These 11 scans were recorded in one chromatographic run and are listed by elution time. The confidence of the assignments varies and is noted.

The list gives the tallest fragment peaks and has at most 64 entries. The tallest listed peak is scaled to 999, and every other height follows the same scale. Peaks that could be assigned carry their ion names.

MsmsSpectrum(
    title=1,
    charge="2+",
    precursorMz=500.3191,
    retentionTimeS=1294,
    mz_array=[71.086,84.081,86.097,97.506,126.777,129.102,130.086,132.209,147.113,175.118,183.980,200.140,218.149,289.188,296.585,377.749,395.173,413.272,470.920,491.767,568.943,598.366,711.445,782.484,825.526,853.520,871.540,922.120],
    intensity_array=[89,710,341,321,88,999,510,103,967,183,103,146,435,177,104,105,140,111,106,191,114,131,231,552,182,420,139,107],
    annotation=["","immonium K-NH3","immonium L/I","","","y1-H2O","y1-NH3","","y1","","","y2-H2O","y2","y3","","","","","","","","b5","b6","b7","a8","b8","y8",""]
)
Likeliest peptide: KLREAIAAK (confidence 95%)
Modified residues: none | Formula: C44H82N14O12 | Monoisotopic mass: 998.6237 Da | Matched intensity: 76% | Observed mass: 998.624 Da

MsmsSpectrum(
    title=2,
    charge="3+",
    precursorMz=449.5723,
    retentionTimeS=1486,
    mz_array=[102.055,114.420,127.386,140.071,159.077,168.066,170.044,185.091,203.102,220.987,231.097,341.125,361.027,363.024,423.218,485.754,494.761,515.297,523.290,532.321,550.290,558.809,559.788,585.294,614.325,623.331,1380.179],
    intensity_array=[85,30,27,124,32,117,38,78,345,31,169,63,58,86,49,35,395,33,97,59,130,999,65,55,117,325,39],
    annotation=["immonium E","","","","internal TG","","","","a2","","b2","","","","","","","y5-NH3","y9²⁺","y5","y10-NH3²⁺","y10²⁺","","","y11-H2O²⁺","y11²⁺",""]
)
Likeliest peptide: TEAERLDATGRK (confidence 90%)
Modified residues: none | Formula: C54H95N19O21 | Monoisotopic mass: 1345.6950 Da | Matched intensity: 65% | Observed mass: 1345.695 Da

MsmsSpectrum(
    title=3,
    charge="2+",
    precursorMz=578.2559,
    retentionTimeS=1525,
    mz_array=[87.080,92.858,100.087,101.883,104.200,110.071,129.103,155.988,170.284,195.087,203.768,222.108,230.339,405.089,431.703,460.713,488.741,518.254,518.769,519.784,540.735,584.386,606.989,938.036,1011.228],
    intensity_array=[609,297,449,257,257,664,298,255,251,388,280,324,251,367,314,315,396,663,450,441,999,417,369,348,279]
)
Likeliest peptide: unknown
Observed mass: 1154.497 Da

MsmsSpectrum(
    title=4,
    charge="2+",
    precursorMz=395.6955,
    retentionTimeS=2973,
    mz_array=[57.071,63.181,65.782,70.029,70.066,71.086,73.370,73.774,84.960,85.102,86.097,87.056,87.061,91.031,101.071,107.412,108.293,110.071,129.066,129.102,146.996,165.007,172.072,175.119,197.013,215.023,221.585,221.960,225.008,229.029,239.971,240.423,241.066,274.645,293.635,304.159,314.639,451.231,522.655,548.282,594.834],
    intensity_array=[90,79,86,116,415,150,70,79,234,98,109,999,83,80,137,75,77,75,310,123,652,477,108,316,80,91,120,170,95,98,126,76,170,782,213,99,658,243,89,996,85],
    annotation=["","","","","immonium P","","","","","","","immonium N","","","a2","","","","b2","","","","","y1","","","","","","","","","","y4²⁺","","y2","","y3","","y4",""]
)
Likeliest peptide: AGNPFER (confidence 85%)
Modified residues: none | Formula: C34H51N11O11 | Monoisotopic mass: 789.3770 Da | Matched intensity: 47% | Observed mass: 789.376 Da

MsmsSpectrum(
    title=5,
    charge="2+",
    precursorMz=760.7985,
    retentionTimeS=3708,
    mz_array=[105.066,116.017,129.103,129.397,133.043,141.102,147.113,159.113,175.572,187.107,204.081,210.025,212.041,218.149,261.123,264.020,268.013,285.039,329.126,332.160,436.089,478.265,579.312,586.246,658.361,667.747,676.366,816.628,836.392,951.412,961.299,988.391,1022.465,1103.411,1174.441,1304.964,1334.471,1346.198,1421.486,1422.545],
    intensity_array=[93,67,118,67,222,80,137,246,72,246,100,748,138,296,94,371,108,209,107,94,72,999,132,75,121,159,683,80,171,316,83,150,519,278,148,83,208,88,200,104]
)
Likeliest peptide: unidentified
Observed mass: 1519.582 Da

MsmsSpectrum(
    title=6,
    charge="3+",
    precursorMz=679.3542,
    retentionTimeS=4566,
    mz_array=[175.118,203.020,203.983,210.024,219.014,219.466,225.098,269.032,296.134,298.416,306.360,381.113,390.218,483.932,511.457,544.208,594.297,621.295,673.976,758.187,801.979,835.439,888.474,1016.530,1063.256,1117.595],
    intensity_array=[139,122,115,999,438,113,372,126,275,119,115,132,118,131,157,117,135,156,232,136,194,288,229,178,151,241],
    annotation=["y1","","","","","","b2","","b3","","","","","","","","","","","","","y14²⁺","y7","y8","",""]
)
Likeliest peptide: SHAAPLNEVTQEDLKVER (confidence 90%)
Modified residues: none | Formula: C86H142N26O31 | Monoisotopic mass: 2035.0334 Da | Matched intensity: 27% | Source protein: ATP-dependent 6-phosphofructokinase (pfk, Q4E657) | Position in protein: 14-31 | Species: Trypanosoma cruzi | Observed mass: 2035.041 Da

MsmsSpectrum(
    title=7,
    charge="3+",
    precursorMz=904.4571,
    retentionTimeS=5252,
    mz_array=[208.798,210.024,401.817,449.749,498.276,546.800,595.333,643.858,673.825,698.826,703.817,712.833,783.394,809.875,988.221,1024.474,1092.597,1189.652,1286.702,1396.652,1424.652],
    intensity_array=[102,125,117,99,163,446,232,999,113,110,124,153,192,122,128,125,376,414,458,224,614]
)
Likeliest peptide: not identified
Observed mass: 2710.349 Da

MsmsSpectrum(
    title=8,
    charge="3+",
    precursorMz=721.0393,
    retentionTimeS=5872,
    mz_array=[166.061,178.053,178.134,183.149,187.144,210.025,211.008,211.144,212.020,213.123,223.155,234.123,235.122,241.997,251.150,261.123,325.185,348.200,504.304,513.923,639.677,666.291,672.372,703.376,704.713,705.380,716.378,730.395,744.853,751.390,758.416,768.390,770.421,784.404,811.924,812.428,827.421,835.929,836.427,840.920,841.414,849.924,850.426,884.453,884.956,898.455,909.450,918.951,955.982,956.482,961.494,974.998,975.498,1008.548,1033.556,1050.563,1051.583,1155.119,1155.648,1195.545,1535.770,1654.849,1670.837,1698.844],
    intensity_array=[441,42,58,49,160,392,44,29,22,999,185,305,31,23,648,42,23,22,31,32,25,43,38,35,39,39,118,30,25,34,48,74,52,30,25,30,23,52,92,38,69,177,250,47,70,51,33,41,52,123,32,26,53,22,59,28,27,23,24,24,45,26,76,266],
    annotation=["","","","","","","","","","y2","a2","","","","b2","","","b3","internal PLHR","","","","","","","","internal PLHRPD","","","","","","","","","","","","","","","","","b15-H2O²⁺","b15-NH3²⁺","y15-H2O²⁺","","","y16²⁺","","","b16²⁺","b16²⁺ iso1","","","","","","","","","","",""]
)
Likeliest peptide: IHPLHRPDGFLKENMYPP (confidence 60%)
Observed mass: 2160.096 Da

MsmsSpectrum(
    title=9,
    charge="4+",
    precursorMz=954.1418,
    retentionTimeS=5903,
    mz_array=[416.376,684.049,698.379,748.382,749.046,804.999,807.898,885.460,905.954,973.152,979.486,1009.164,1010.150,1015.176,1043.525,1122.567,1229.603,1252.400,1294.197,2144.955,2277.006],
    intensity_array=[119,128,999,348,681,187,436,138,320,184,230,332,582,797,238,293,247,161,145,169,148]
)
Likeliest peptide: unknown
Observed mass: 3812.538 Da

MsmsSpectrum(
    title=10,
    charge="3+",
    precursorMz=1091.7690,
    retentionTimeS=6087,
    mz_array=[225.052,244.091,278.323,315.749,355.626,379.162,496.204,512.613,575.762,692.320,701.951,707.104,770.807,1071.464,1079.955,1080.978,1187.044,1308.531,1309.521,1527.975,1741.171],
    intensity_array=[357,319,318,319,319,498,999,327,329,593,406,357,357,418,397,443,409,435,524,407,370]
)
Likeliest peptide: unidentified
Observed mass: 3272.285 Da

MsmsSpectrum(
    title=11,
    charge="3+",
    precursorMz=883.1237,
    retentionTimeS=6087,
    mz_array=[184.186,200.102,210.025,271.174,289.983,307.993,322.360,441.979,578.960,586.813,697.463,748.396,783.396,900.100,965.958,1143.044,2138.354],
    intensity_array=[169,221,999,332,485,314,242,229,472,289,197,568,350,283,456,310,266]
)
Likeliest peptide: no reliable match
Observed mass: 2646.349 Da

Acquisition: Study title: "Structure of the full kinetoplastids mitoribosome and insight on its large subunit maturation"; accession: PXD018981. The study covers Leishmania tarentolae and Trypanosoma cruzi cruzi. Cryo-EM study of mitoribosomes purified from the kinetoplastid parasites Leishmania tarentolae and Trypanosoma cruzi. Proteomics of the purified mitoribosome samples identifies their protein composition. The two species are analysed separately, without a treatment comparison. Digestion of the proteins employed trypsin. Measurements were performed with Q Exactive as the instrument.